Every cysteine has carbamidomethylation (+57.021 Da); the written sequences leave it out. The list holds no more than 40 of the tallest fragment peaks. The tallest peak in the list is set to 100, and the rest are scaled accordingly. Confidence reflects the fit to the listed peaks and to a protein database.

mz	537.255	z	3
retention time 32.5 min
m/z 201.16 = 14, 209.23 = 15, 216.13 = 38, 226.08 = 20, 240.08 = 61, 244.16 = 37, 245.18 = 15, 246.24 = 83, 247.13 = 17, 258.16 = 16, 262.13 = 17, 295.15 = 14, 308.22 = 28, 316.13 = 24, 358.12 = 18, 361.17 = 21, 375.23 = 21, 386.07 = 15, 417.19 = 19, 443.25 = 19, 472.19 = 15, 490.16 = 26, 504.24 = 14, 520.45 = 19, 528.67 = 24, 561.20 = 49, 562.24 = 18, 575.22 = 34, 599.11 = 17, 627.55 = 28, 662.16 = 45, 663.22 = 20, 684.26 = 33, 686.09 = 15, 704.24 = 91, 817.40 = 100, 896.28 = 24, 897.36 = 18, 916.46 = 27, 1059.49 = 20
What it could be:
1. NELGHYSFTAEDVK (firm)
Modifications: none | Monoisotopic mass: 1608.7420 Da | Backbone bonds with an ion: 10 of 13 | Organism: Bacillus subtilis | Order not shown by the fragments: N1-E2, S7-F8, V13-K14
Peaks accounted for: 246.24 y2+, 361.17 y3+, 490.16 y4+, 561.20 y5+, 662.16 y6+, 896.28 y8+, 1059.49 y9+, 599.11 y10++, 627.55 y11++, 684.26 y12++, 244.16 b2+, 472.19 y4-H2O+, 226.08 b2-H2O+, 216.13 a2+, 386.07 a4+, 562.24 y5+ iso1, 663.22 y6+ iso1

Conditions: The sample is from Bacillus subtilis subsp. subtilis NCIB 3610 = ATCC 6051 = DSM 10. Recorded for this sample: strain: NCIB 3610; material: pellicle biofilm cells; time: 32 h. Enzyme: trypsin. Fragmented by HCD. The fragment scans are low resolution (about ±0.5 m/z).